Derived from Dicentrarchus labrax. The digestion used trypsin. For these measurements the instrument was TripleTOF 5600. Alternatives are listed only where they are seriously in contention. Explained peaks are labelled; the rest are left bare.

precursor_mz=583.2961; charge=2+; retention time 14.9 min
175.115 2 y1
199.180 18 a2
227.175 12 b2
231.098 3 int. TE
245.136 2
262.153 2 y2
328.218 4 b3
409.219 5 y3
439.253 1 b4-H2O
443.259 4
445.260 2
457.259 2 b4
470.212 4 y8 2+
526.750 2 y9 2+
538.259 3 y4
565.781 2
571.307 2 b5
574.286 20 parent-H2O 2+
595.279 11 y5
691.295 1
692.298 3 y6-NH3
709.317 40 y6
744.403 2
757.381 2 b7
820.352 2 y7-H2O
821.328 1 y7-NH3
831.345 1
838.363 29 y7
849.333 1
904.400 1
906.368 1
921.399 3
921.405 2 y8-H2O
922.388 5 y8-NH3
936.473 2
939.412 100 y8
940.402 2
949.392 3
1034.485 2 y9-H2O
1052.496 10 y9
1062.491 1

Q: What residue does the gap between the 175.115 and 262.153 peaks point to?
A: Here the gap is 87.038, a match for serine (S) with its residue mass of 87.032.

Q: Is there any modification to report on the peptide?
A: No.

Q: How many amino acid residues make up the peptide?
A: Residues: 10.

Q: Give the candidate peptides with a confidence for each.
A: LLTENGEFSR, probability 99%

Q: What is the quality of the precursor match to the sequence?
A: Using the theoretical m/z of 583.2960, one obtains an error of +0.1 ppm.

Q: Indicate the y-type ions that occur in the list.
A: y1, y2, y3, y4, y5, y6, y7, y8 and y9.

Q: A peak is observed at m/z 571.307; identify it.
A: The ion b5 accounts for m/z 571.307: the first 5 residues (LLTEN), charge 1+.